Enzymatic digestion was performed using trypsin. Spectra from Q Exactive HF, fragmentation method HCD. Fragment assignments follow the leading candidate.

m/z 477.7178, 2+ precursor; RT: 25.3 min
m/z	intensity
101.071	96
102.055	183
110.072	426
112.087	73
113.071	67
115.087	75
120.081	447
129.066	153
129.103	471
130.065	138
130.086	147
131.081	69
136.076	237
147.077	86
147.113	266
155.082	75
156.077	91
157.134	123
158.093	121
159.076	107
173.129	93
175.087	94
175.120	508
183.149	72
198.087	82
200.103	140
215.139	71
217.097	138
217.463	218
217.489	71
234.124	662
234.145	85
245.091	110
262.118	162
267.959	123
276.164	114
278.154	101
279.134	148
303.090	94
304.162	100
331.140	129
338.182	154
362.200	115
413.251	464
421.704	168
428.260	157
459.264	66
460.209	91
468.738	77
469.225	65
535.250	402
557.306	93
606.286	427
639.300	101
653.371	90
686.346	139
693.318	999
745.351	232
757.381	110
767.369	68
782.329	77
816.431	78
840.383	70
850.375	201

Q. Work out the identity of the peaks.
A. 175.120 [y1 +R]; 535.250 [y5]; 606.286 [y6 +A]; 693.318 [y7 +S]; 840.383 [y8 +F]; 262.118 [b2 +NF]; 158.093 [y1-NH3]; 460.209 [y4-H2O]; 245.091 [b2-NH3]; 331.140 [b3-H2O]; 234.124 [a2]; 112.087 [immonium R-NH3]; 120.081 [immonium F]

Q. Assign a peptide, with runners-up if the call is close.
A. NFSAGTSDR (confidence 99%)